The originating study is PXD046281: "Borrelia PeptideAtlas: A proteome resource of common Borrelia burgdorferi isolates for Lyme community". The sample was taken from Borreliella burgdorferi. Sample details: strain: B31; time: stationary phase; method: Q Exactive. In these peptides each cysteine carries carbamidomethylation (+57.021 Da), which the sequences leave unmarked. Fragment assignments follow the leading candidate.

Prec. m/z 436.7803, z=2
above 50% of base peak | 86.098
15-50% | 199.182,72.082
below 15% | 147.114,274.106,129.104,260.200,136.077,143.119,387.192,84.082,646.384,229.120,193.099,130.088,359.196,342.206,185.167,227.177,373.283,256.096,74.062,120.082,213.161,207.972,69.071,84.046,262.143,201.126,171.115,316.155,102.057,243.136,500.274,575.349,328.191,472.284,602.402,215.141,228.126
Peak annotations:
| m/z | ion |
|---|---|
| 147.114 | y1 +K |
| 260.200 | y2 +L |
| 373.283 | y3 +L |
| 215.141 | b2 +LT |
| 387.192 | b4 +N(deam)G |
| 500.274 | b5 +I |
| 129.104 | y1-18 |
| 130.088 | y1-17 |
| 359.196 | a4 |
| 472.284 | a5 |
| 143.119 | GI-28 internal |
| 171.115 | GI internal |
| 199.182 | IL-28 internal |
| 227.177 | IL internal |
| 256.096 | TN(deam)G-18 internal |
| 274.106 | TN(deam)G internal |
| 74.062 | imm T |
| 84.082 | imm K-17 |
| 86.098 | imm L/I |
Assignment: LTN(deam)GILLK (99%)
Modified residues: deamidation on N3 | Calculated monoisotopic mass: 871.5379 Da | Precursor error: +9.4 ppm | Matched intensity: 71% | Residues the ladder does not order: L1-T2, N3-G4